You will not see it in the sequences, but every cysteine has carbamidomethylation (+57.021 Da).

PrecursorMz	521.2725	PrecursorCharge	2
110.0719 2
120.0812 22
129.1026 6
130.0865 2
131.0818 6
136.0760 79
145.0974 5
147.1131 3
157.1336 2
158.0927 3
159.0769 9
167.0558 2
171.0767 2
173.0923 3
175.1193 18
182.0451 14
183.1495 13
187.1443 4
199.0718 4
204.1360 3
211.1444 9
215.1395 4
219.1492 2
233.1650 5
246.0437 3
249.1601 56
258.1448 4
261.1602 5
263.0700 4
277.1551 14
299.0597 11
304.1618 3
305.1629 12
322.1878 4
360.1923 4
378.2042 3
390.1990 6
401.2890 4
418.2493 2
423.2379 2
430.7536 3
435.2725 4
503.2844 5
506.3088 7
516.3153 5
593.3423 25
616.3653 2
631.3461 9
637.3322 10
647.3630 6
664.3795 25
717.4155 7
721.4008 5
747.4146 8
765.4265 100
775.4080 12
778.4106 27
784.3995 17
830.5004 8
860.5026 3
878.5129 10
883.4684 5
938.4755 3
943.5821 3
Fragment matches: 175.1193 -> y1, 322.1878 -> y2, 423.2379 -> y3, 637.3322 -> y5, 784.3995 -> y6, 883.4684 -> y7, 159.0769 -> b2, 258.1448 -> b3, 158.0927 -> y1-NH3, 305.1629 -> y2-NH3, 131.0818 -> a2, 120.0812 -> imm. F
Plausible peptides: {"SAVFDVTFR": 0.99}
Modified residues: none; Theoretical neutral mass: 1040.5291 Da; Precursor mass error: +1.3 ppm; Matched intensity: 17%; Bond coverage: 6 of 8; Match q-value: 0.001; Protein match: Abnormal spindle-like microcephaly-associated protein ASH domain-containing protein (Tb06.3D8.330, Q583U1); Position in protein: 652-660; Protein's organism: Trypanosoma brucei; Precursor neutral mass: 1040.530 Da

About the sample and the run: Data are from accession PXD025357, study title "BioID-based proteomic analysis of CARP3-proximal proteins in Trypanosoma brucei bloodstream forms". The material is from Trypanosoma brucei. BioID streptavidin enrichment; short SDS-PAGE single band, reduction, alkylation, in-gel trypsin digest; nanoLC C18 108 min gradient on Q Exactive, positive mode, top-12 data-dependent HCD. Conditions of this sample: material: cells; time: bloodstream form. Proteins were subjected to digestion with trypsin. Instrument of acquisition: Q Exactive. Fragment peaks have been charge-reduced to 1+ wherever their charge could be determined.